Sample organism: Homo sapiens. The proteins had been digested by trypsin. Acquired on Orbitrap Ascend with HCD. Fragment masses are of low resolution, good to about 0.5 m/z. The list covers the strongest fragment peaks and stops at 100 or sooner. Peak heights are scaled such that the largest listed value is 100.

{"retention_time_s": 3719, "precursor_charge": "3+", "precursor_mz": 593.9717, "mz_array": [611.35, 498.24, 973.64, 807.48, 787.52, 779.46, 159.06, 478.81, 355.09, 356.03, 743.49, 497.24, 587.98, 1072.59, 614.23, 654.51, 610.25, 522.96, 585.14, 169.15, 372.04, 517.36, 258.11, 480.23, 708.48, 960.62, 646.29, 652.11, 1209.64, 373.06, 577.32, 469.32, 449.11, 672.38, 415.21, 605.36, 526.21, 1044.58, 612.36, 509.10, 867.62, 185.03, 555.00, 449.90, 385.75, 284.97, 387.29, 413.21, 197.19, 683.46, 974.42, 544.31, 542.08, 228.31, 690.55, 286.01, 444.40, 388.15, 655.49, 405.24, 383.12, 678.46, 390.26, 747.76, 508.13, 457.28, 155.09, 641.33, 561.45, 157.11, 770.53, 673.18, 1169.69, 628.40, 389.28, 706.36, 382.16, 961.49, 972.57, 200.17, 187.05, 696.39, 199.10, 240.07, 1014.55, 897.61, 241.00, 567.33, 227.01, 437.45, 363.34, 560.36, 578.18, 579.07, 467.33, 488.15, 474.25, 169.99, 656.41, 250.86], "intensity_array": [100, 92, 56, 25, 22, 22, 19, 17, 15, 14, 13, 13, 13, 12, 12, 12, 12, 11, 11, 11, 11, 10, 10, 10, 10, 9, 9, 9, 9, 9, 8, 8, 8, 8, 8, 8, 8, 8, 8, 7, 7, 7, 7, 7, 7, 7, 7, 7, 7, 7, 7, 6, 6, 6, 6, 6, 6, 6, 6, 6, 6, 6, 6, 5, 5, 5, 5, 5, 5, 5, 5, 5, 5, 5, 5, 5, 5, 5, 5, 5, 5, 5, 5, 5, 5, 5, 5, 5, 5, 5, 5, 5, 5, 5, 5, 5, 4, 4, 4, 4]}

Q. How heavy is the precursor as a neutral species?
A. (m/z − 1.00728) × 3 = 1778.893 Da.

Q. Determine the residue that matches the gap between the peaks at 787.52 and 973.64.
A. Measured gap 186.12 versus residue mass 186.08: a match to tryptophan (W).

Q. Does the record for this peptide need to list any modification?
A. Yes, this peptide carries a heavy SILAC label on R1 and a heavy SILAC label on K14.

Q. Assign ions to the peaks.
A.
| m/z | ion |
|---|---|
| 155.09 | y1 +K[+8.0142] |
| 415.21 | y3 +FL |
| 544.31 | y4 +E |
| 672.38 | y5 +Q |
| 787.52 | y6 +D |
| 973.64 | y7 +W |
| 1072.59 | y8 +V |
| 1169.69 | y9 +P |
| 498.24 | b4 |
| 611.35 | b5 +I |
| 708.48 | b6 +P |
| 497.24 | b8²⁺ +VW |
| 555.00 | b9²⁺ +D |
| 683.46 | b11²⁺ +QE |
| 654.51 | y5-H2O |
| 480.23 | b4-H2O |
| 807.48 | b7 or y13²⁺ |
| 587.98 | prec-H2O³⁺ |
| 159.06 | W immonium |
| 612.36 | b5 isotope |

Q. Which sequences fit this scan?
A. R[+10.0083]TDDIPVWDQEFLK[+8.0142], probability 99%

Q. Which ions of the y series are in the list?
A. y1, y3, y4, y5, y6, y7, y8 and y9.

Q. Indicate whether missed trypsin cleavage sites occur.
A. The peptide contains none.

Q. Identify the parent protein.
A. S-phase kinase-associated protein 1 (SKP1, P63208), residues 81 to 94.